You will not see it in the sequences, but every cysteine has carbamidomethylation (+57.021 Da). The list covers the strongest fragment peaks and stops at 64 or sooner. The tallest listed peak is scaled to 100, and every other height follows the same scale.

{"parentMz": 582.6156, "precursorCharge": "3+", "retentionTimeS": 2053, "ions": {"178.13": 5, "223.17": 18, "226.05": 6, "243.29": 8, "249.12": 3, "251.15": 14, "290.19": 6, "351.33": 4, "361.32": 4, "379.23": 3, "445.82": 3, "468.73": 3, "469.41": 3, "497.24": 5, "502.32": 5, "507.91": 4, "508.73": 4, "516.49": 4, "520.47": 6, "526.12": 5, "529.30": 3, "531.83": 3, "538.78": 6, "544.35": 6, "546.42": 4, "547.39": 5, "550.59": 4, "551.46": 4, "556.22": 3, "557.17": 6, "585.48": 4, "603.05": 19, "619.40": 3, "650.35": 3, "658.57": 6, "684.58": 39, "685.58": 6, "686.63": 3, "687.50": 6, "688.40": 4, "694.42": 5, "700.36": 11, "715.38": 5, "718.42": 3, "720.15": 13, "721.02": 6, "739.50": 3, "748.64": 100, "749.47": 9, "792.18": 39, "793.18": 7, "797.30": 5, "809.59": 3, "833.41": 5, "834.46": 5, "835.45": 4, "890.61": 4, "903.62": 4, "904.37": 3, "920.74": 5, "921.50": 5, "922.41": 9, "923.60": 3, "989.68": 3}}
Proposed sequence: YSGAYGASVSEEELKR (99%)
Mods: none; Error: -1.0 ppm; Share of listed intensity explained: 49%; Cleavages seen: 6 of 15; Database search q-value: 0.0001; Measured neutral mass: 1744.825 Da; Order not shown by the fragments: G6-A7, S8-R16
Interpreted peaks: 223.17 (a2) | 251.15 (b2) | 538.78 (y9(2+)) | 603.05 (y11(2+)) | 684.58 (y12(2+)) | 720.15 (y13(2+)) | 748.64 (y14(2+)) | 792.18 (y15(2+))

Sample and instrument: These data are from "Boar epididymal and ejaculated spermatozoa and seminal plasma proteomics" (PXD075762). Species of origin: Sus scrofa domesticus. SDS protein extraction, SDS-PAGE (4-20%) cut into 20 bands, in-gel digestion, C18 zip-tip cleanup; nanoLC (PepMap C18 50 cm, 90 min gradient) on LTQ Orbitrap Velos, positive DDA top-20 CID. Sample conditions: strain: Pietrain; material: epididymal spermatozoa; health: mature fertile; fraction: gel band 14; extract: SDS extraction, SDS-PAGE in-gel tryptic digest. The peptides result from digestion with trypsin. Instrument: LTQ Orbitrap Velos; fragmentation: CID. Fragments were measured at unit resolution, so match them within 0.5 m/z.